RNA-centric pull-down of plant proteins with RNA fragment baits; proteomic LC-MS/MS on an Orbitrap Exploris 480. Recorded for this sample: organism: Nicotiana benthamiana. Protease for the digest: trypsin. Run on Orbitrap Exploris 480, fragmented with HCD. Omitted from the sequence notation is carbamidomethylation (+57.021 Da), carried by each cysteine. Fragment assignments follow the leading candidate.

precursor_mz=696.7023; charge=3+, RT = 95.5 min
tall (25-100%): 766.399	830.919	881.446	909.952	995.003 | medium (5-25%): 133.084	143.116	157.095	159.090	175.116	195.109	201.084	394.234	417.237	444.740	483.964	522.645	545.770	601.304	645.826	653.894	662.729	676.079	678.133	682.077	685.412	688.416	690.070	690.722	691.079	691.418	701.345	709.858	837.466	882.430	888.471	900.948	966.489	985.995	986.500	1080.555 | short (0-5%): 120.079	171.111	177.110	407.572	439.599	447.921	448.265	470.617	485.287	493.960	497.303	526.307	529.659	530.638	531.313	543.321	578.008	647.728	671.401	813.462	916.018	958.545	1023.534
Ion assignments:
175.116,y1 +R
417.237,y3 +LE
888.471,y7
444.740,y7²⁺
545.770,y9²⁺ +SD
645.826,y11²⁺ +SL
709.858,y12²⁺ +Q
766.399,y13²⁺ +L
830.919,y14²⁺ +E
881.446,y15²⁺ +T
909.952,y16²⁺ +G
966.489,y17²⁺ +L
995.003,y18²⁺ +G
157.095,b2 +VG
701.345,y12-NH3²⁺
900.948,y16-H2O²⁺
985.995,y18-H2O²⁺
986.500,y18-NH3²⁺
143.116,int GL-CO
171.111,int GL
Proposed peptide: VGLGTELQSLSDRVSELER (prob. 0.99)
Molecular formula: C87H150N26O33
Calculated mass: 2087.0859 Da
Precursor error: -0.4 ppm
Backbone bonds with an ion: 12 of 18
Measured neutral mass: 2087.085 Da
Order taken from the database: S9-L10, S11-D12, R13-E16, L17-E18